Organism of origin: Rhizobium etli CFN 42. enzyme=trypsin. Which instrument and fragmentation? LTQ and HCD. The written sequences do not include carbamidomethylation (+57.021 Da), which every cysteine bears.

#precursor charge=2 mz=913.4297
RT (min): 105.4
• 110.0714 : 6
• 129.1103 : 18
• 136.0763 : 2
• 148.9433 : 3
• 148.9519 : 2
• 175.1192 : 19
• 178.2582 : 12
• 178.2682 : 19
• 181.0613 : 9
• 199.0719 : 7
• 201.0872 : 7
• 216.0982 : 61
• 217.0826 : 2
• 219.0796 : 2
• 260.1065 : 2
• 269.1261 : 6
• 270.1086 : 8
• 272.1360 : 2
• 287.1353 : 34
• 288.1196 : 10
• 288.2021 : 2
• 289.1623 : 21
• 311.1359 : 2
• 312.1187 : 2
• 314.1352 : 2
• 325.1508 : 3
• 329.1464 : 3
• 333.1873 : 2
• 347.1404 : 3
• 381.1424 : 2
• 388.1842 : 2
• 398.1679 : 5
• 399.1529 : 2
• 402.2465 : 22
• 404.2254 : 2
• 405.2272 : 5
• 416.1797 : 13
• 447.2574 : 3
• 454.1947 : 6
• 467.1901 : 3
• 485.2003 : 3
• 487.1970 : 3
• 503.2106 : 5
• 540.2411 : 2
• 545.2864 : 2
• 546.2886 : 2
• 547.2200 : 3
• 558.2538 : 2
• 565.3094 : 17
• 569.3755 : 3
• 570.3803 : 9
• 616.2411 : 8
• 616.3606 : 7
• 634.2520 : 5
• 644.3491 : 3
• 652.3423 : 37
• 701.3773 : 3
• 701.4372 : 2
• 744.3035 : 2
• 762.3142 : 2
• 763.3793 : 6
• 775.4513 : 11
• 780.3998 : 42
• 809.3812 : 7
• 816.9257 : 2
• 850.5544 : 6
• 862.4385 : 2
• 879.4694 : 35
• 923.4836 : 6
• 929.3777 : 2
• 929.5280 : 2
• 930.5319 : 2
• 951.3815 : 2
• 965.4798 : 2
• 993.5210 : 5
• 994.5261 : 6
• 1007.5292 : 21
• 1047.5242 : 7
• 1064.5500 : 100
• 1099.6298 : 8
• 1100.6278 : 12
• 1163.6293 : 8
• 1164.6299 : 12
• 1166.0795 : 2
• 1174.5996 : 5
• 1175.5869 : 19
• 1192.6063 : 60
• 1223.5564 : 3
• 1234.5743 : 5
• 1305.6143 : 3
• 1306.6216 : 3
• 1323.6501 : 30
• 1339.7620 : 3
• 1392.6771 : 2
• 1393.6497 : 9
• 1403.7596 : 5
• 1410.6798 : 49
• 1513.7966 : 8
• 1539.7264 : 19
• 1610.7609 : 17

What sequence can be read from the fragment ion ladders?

Charge 2+ and m/z 913.4297 put the neutral mass of the precursor at 1824.845 Da.

y-ion series, C-terminus onward, starting at 19.018 (water plus a proton):
y1 175.1192: +156.1014 = R
y2 289.1623: +114.0431 = N
y3 402.2465: +113.0842 = L/I
y4 565.3094: +163.0629 = Y
y5 652.3423: +87.0329 = S
y6 780.3998: +128.0575 = Q
y7 879.4694: +99.0696 = V
y8 1007.5292: +128.0598 = Q
y9 1064.5500: +57.0208 = G
y10 1192.6063: +128.0563 = Q
y11 1323.6501: +131.0438 = M
y12 1410.6798: +87.0297 = S
y13 1539.7264: +129.0466 = E
y14 1610.7609: +71.0345 = A
The last y ion falls 215.09 short of MH+, which corresponds to perhaps N + T, or Q + S (order unknown)

b series, reading in from the N-terminus, initial value a proton (1.007):
b2 216.0982: +215.0909 = perhaps N + T, or Q + S (order unknown)
b3 287.1353: +71.0371 = A
b4 416.1797: +129.0444 = E
b5 503.2106: +87.0309 = S
b6 634.2520: +131.0414 = M
b7 762.3142: +128.0622 = Q

What the steps support is (215.0909 Da)AESMQGQVQSYLNR; they leave the rest open. Read L as L or I.

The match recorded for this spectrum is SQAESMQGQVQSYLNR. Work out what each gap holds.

Gap 215.0909 -> SQ (215.091)
Whole peptide: calculated 1824.842 Da, measured 1824.845.

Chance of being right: 99%
Identified fragments:
m/z 136.08: immonium Y
m/z 175.12: y1
m/z 199.07: b2-NH3
m/z 201.09: int AE
m/z 216.10: b2
m/z 217.08: int ES
m/z 219.08: int SM
m/z 260.11: int MQ
m/z 269.13: b3-H2O
m/z 270.11: b3-NH3
m/z 272.14: y2-NH3
m/z 287.14: b3
m/z 288.12: int AES
m/z 289.16: y2
m/z 311.14: int QAE-H2O
m/z 329.15: int QAE
m/z 347.14: int SMQ
m/z 388.18: a4
m/z 398.17: b4-H2O
m/z 399.15: b4-NH3
m/z 402.25: y3
m/z 416.18: b4
m/z 485.20: b5-H2O
m/z 503.21: b5
m/z 565.31: y4
m/z 616.24: b6-H2O
m/z 634.25: b6
m/z 652.34: y5
m/z 744.30: b7-H2O
m/z 762.31: b7
m/z 763.38: y6-NH3
m/z 780.40: y6
m/z 862.44: y7-NH3
m/z 879.47: y7
m/z 929.38: b9-H2O
m/z 1007.53: y8
m/z 1047.52: y9-NH3
m/z 1064.55: y9
m/z 1174.60: y10-H2O
m/z 1175.59: y10-NH3
m/z 1192.61: y10
m/z 1306.62: y11-NH3
m/z 1323.65: y11
m/z 1392.68: y12-H2O
m/z 1393.65: y12-NH3
m/z 1410.68: y12
m/z 1539.73: y13
m/z 1610.76: y14